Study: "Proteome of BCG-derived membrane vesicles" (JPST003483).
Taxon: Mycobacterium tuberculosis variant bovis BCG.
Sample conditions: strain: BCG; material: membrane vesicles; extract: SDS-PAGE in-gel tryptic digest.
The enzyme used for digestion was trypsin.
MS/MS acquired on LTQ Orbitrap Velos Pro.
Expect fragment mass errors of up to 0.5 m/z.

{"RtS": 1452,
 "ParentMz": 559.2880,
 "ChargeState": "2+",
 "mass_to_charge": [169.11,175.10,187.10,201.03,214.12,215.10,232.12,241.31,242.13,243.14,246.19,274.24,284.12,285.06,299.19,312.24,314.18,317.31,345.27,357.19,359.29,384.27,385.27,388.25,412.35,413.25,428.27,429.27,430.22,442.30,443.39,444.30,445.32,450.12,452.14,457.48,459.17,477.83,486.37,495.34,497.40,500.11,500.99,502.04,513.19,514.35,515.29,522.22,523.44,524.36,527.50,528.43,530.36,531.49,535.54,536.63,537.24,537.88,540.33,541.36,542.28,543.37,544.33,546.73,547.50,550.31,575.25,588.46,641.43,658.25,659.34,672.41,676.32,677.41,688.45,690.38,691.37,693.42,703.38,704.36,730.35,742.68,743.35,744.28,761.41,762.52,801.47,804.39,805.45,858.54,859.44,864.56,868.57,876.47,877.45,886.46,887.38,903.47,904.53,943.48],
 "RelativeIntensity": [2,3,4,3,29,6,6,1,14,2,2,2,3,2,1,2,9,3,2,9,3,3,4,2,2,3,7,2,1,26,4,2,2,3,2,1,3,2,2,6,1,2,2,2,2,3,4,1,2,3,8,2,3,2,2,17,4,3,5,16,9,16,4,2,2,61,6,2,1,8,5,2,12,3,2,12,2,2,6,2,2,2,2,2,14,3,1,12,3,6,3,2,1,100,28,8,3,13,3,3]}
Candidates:
#1 [Carbamidomethyl]-AIDAM[Oxidation]TPIGR (0.65)
Precursor neutral mass: 1116.561 Da
What each peak is:
175.10  y1
214.12  y2-18 or a2
232.12  y2
242.13  b2
357.19  b3
428.27  b4
429.27  b4 isotope
442.30  y4
443.39  y4 isotope
543.37  y5
544.33  y5 isotope
550.31  prec-18^2+
575.25  b5
658.25  b6-18
676.32  b6
677.41  b6 isotope
690.38  y6
691.37  y6 isotope
743.35  y7-18
761.41  y7
762.52  y7 isotope
876.47  y8
877.45  y8 isotope
886.46  b8
887.38  b8 isotope
943.48  b9